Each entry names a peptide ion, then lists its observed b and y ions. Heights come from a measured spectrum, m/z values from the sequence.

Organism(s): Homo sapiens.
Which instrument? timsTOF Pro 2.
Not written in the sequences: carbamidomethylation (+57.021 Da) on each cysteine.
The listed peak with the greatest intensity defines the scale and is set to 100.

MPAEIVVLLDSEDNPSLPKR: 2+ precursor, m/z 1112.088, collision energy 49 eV
400.267 = 100 (y3)
429.180 = 80 (b4)
542.264 = 88 (b5)
600.383 = 18 (y5)
641.333 = 55 (b6)
697.436 = 68 (y6)
740.401 = 58 (b7)
811.478 = 75 (y7)
853.485 = 45 (b8)
966.569 = 47 (b9)
1081.596 = 17 (b10)
1142.580 = 20 (y10)
1257.607 = 17 (y11)
1370.691 = 40 (y12)
1483.775 = 17 (y13)
1582.844 = 35 (y14)

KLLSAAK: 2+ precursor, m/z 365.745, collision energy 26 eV
218.150 = 72 (y2)
289.187 = 78 (y3)
376.219 = 100 (y4)
489.303 = 95 (y5)
513.340 = 39 (b5)
602.387 = 24 (y6)

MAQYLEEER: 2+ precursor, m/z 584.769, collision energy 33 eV
203.085 = 6 (b2)
304.162 = 19 (y2)
331.143 = 15 (b3)
433.204 = 49 (y3)
494.207 = 31 (b4)
562.247 = 67 (y4)
675.331 = 100 (y5)
838.394 = 45 (y6)
966.453 = 17 (y7)
1037.490 = 18 (y8)

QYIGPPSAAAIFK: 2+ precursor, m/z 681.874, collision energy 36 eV
292.129 = 96 (b2)
294.181 = 30 (y2)
405.213 = 26 (b3)
407.265 = 11 (y3)
462.235 = 26 (b4)
478.302 = 57 (y4)
549.340 = 74 (y5)
620.377 = 14 (y6)
707.409 = 71 (y7)
804.461 = 100 (y8)
814.409 = 30 (b8)
901.514 = 82 (y9)
958.536 = 92 (y10)
1071.620 = 45 (y11)
1216.636 = 12 (b12)
1234.683 = 11 (y12)

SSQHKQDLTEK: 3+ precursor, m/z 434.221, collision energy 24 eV
276.155 = 37 (y2)
284.646 = 44 (b5²⁺)
377.203 = 67 (y3)
431.237 = 23 (y7²⁺)
440.189 = 17 (b4)
490.287 = 19 (y4)
499.767 = 100 (y8²⁺)
513.254 = 35 (b9²⁺)
605.314 = 58 (y5)
607.312 = 38 (y10²⁺)
696.342 = 29 (b6)
733.373 = 8 (y6)
811.369 = 8 (b7)
861.468 = 10 (y7)
924.453 = 52 (b8)

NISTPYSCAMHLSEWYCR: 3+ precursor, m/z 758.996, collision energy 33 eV
228.134 = 20 (b2)
315.166 = 32 (b3)
416.214 = 34 (b4)
575.759 = 22 (y8²⁺)
684.292 = 8 (y4)
800.329 = 43 (y12²⁺)
813.335 = 7 (y5)
881.860 = 36 (y13²⁺)
900.367 = 54 (y6)
930.387 = 100 (y14²⁺)
980.911 = 18 (y15²⁺)
1013.451 = 17 (y7)
1024.427 = 93 (y16²⁺)
1150.510 = 18 (y8)
1512.618 = 9 (y11)

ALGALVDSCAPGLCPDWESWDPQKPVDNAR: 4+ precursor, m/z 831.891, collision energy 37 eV
313.187 = 37 (b4)
360.199 = 11 (y3)
426.271 = 48 (b5)
512.780 = 100 (y9²⁺)
525.340 = 32 (b6)
640.366 = 54 (b7)
663.333 = 45 (y11²⁺)
671.347 = 68 (y6)
706.849 = 43 (y12²⁺)
771.371 = 46 (y13²⁺)
799.442 = 24 (y7)
864.410 = 45 (y14²⁺)
887.429 = 60 (b9)
958.466 = 63 (b10)
970.450 = 24 (y16²⁺)
1024.553 = 57 (y9)
1050.466 = 38 (y17²⁺)
1055.519 = 12 (b11)
1112.541 = 26 (b12)
1135.518 = 33 (y19²⁺)
1139.580 = 36 (y10)
1184.045 = 58 (y20²⁺)
1219.563 = 58 (y21²⁺)
1385.655 = 24 (b14)
1400.608 = 58 (y24²⁺)

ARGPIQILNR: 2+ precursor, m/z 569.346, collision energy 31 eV
228.146 = 15 (b2)
402.246 = 100 (y3)
623.362 = 34 (b6)
643.389 = 31 (y5)
736.446 = 14 (b7)
756.473 = 82 (y6)
910.547 = 51 (y8)
963.573 = 15 (b9)

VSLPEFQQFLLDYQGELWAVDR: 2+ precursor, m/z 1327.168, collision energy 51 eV
290.146 = 41 (y2)
389.214 = 33 (y3)
460.251 = 16 (y4)
801.414 = 69 (b7)
945.479 = 36 (y8)
1189.625 = 100 (b10)
1302.709 = 16 (b11)
1351.628 = 33 (y11)
1577.796 = 74 (y13)

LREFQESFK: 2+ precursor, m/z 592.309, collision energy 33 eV
270.192 = 44 (b2)
294.181 = 84 (y2)
381.213 = 35 (y3)
399.235 = 43 (b3)
510.256 = 23 (y4)
546.303 = 80 (b4)
638.314 = 27 (y5)
674.362 = 76 (b5)
785.383 = 39 (y6)
803.405 = 48 (b6)
890.437 = 100 (b7)
914.425 = 72 (y7)
1037.505 = 46 (b8)

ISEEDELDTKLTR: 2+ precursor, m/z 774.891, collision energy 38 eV
276.167 = 9 (y2)
330.166 = 59 (b3)
389.251 = 48 (y3)
459.209 = 45 (b4)
517.346 = 47 (y4)
574.235 = 11 (b5)
618.393 = 84 (y5)
703.278 = 23 (b6)
733.420 = 100 (y6)
816.362 = 31 (b7)
846.504 = 78 (y7)
931.389 = 8 (b8)
975.547 = 20 (y8)
1090.574 = 47 (y9)
1160.532 = 8 (b10)
1219.616 = 26 (y10)
1273.616 = 9 (b11)
1348.659 = 51 (y11)
1435.691 = 25 (y12)

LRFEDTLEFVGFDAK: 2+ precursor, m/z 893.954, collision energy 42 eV
333.177 = 15 (y3)
417.261 = 100 (b3)
537.267 = 80 (y5)
546.303 = 32 (b4)
661.330 = 24 (b5)
783.404 = 12 (y7)
1004.505 = 36 (b8)
1126.578 = 60 (y10)
1151.573 = 87 (b9)
1250.642 = 25 (b10)
1454.731 = 24 (b12)
1517.716 = 46 (y13)
1569.758 = 12 (b13)

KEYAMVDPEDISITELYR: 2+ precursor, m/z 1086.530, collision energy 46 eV
492.245 = 12 (b4)
580.309 = 55 (y4)
623.286 = 100 (b5)
722.354 = 64 (b6)
837.381 = 85 (b7)
881.473 = 14 (y7)
994.557 = 29 (y8)
1178.503 = 15 (b10)
1335.679 = 15 (y11)
1450.706 = 34 (y12)
1549.774 = 34 (y13)

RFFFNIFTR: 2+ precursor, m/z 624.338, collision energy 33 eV
276.167 = 84 (y2)
536.319 = 88 (y4)
712.357 = 23 (b5)
825.441 = 95 (b6)
944.499 = 39 (y7)
972.509 = 35 (b7)
1091.567 = 100 (y8)